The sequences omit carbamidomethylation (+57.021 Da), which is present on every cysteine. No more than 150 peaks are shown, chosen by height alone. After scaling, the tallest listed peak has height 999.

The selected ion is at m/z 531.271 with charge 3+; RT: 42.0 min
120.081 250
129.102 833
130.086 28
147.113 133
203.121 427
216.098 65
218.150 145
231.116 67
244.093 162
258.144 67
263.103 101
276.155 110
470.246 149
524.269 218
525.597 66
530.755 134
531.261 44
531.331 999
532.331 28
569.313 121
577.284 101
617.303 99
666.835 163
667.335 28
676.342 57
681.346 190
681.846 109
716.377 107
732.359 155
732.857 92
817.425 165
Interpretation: KMVADAGDKVTAEEK
How sure: 0.98
Molecular formula: C66H114N18O25S | Monoisotopic mass: 1590.7923 Da | Order not shown by the fragments: A4-D5, A6-K9, T11-E13
Explained peaks: 129.102 -> y1-H2O+, 130.086 -> y1-NH3+, 147.113 -> y1+, 244.093 -> internal DAG, 258.144 -> y2-H2O+, 276.155 -> y2+, 524.269 -> y10++, 525.597 -> precursor-NH3+++, 577.284 -> y5+, 617.303 -> y12++, 666.835 -> y13++, 667.335 -> y13++ 13C, 676.342 -> y6+, 732.359 -> y14++, 732.857 -> y14++ 13C

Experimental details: The sample was sourced from Pseudomonas putida KT2440. Sample details: strain: PaW85 (KT2440 isogenic); material: whole cells; genotype: rluA deletion; medium: M9 glucose + casamino acids; time: mid-log phase. Cleavage enzyme: trypsin. The instrument used was LTQ Orbitrap XL.